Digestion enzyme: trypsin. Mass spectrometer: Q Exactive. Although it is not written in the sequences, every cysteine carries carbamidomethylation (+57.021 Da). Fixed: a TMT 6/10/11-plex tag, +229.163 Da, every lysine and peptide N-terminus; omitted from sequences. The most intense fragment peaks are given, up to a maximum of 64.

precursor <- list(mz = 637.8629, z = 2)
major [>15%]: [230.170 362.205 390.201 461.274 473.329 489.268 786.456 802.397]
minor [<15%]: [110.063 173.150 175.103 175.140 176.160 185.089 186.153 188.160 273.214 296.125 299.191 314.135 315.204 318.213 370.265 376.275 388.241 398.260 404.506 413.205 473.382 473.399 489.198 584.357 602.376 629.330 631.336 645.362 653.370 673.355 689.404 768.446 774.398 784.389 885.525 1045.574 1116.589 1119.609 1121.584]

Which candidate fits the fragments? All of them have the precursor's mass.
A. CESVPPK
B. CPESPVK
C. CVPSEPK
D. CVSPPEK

Candidate C, CVPSEPK. b and y ions that find a matching peak: 5 for A, 3 for B, 10 for C and 7 for D.

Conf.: almost certain, 99%
Explained peaks: tag ion = 230.17 | internal PSE-H2O = 296.13 | internal PSE = 314.14 | a1 = 362.21 | y1 = 376.28 | b1 = 390.20 | internal VPSE = 413.21 | a2 = 461.27 | y2 = 473.33 | b2 = 489.27 | y3-H2O = 584.36 | y3 = 602.38 | a4 = 645.36 | b4 = 673.36 | y4 = 689.40 | y5-H2O = 768.45 | a5 = 774.40 | b5-H2O = 784.39 | y5 = 786.46 | b5 = 802.40 | y6 = 885.53